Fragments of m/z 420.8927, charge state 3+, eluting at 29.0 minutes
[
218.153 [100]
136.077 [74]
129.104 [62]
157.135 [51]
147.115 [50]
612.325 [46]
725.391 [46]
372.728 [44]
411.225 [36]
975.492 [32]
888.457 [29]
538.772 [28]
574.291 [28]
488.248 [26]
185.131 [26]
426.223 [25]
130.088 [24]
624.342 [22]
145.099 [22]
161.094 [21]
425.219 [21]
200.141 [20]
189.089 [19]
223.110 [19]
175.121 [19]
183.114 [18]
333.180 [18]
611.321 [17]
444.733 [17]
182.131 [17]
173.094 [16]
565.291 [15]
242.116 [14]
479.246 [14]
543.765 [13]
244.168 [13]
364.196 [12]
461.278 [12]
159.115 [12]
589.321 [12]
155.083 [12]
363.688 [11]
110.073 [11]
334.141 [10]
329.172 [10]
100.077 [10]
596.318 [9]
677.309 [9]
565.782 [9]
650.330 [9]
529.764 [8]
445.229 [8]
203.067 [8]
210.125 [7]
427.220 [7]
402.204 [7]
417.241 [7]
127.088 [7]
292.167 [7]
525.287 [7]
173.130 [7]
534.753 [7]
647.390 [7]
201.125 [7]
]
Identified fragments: 147.115 is y(1) +K, 333.180 is y(3) +GE, 461.278 is y(4) +K, 624.342 is y(5) +Y, 725.391 is y(6) +T, 888.457 is y(7) +Y, 444.733 is y(7)^2+, 975.492 is y(8) +S, 488.248 is y(8)^2+, 538.772 is y(9)^2+ +T, 574.291 is y(10)^2+ +A, 185.131 is b(2) +IA, 129.104 is y(1)-H2O, 130.088 is y(1)-NH3, 479.246 is y(8)-H2O^2+, 529.764 is y(9)-H2O^2+, 565.291 is y(10)-H2O^2+, 565.782 is y(10)-NH3^2+, 157.135 is a(2), 145.099 is int AT-CO, 155.083 is int AT-H2O, 161.094 is int TS-CO, 173.094 is int AT, 189.089 is int TS, 292.167 is int YK, 136.077 is immonium Y
Call: IATSYTYKGEK (99%)
Molecular formula: C57H89N13O19; Theoretical neutral mass: 1259.6398 Da; Share of listed intensity explained: 52%; Bonds covered: 9 of 10; Protein match: Adenylosuccinate synthetase (purA, A0AB35FY67); Location: 341-351; Organism: Leuconostoc gelidum; Order taken from the database: G9-E10

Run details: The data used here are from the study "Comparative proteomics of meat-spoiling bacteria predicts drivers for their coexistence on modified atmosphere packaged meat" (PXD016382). Sample details: material: bacterial cells; medium: meat simulation medium; time: exponential growth phase. Peptides were generated by digestion with trypsin. Instrument: Q Exactive HF-X, HCD.